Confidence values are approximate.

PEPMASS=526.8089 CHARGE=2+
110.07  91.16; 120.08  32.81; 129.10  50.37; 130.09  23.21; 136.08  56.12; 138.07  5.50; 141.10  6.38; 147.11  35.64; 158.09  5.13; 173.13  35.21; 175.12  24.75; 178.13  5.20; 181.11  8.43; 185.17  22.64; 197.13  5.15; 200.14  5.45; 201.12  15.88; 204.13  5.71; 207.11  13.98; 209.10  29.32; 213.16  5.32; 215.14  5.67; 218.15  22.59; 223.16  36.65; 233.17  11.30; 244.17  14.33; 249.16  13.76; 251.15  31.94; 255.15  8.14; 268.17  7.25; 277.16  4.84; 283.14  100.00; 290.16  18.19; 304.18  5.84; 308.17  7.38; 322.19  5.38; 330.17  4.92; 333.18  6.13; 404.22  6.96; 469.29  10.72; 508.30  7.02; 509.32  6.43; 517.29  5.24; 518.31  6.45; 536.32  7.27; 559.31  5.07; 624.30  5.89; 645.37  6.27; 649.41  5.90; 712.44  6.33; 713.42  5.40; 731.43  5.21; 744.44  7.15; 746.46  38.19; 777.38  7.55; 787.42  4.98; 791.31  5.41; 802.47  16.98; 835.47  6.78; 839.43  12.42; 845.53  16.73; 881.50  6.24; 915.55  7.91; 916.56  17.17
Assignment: HLATLLADAK - near certain
Mods: none
Theoretical neutral mass: 1051.6026 Da
Precursor error: +0.6 ppm
Share of listed intensity explained: 39%
Backbone bonds with an ion: 8 of 9
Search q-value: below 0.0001
Measured neutral mass: 1051.603 Da
Residues whose order the peaks leave open: T4-L5
Labelled peaks:
- imm H, 110.07
- y1-H2O, 129.10
- a2, 223.16
- y1, 147.11
- b2, 251.15
- y1-NH3, 130.09
- y2, 218.15
- y8, 802.47
- y2-NH3, 201.12
- y9, 915.55
- b5, 536.32
- y4, 404.22
- b8, 835.47
- b5-H2O, 518.31
- y3, 333.18
- b6, 649.41
- b3-H2O, 304.18
- y2-H2O, 200.14
- y7-H2O, 713.42
- b3, 322.19
- y7, 731.43

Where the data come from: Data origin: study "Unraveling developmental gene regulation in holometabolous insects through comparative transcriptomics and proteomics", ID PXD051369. Sample species: Bombyx mori. The sample: material: whole animal; time: pupa, day 3 post-pupation; stage: pupa. Cleavage enzyme: trypsin. Spectra from Orbitrap Exploris 480, fragmentation method HCD.